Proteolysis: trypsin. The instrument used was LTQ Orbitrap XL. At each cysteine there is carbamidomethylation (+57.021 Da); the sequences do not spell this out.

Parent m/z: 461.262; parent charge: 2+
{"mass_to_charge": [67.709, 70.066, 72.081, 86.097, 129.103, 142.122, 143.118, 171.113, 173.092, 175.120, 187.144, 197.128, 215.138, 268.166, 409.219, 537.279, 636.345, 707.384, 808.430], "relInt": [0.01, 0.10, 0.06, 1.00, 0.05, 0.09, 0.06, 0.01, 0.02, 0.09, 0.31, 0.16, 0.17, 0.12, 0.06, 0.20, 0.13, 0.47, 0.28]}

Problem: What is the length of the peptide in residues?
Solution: 8 residues in total.

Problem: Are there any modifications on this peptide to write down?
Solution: The answer is no.

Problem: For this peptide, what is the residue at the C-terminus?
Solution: R (arginine).

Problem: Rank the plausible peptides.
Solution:
1. ITAVQYAR (0.99)

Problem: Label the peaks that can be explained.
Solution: 72.081 = imm(V); 86.097 = imm(L/I); 143.118 = int AV-28; 171.113 = int AV; 173.092 = int TA; 175.120 = y_1; 187.144 = a_2; 197.128 = b_2-18; 215.138 = b_2; 268.166 = b_3-18; 409.219 = y_3; 537.279 = y_4; 636.345 = y_5; 707.384 = y_6; 808.430 = y_7

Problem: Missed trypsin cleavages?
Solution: Missed cleavages: none.

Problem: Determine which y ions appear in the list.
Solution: y1, y3, y4, y5, y6 and y7.

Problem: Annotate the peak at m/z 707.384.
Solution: It is y_6 at m/z 707.384: the last 6 residues (AVQYAR), charge 1+.